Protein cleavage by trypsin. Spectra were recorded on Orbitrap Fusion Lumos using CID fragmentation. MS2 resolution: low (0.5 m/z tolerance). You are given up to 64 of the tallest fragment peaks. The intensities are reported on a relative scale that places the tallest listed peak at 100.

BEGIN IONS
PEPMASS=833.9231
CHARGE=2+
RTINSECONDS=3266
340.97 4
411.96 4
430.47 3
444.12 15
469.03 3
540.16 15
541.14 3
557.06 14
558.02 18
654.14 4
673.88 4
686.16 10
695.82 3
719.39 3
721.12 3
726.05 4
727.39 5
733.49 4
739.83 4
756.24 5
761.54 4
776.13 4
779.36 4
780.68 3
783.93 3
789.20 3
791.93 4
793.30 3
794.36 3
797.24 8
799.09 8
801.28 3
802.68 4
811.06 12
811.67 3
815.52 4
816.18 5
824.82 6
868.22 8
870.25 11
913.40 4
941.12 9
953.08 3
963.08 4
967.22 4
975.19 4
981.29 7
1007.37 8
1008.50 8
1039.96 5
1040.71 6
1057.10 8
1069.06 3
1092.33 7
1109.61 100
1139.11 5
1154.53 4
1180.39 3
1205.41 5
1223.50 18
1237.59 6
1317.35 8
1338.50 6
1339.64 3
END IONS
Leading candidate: AEQTGAPAAALELPDGR
Assignment confidence: 99%
Modified residues: none; Elemental formula: C70H115N21O26; Calculated monoisotopic mass: 1665.8322 Da; Intensity explained: 57%; Bond coverage: 10 of 16; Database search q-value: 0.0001
Assigned peaks:
* 411.96 = b4-H2O
* 444.12 = y4
* 469.03 = b5-H2O
* 540.16 = b6-H2O or y5-NH3
* 557.06 = y5
* 558.02 = b6
* 686.16 = y6
* 726.05 = b8
* 797.24 = b9
* 868.22 = b10
* 870.25 = y8
* 941.12 = y9
* 981.29 = b11
* 1109.61 = y11
* 1180.39 = y12
* 1205.41 = b13-H2O
* 1223.50 = b13
* 1237.59 = y13
* 1338.50 = y14
* 1339.64 = y14 M+1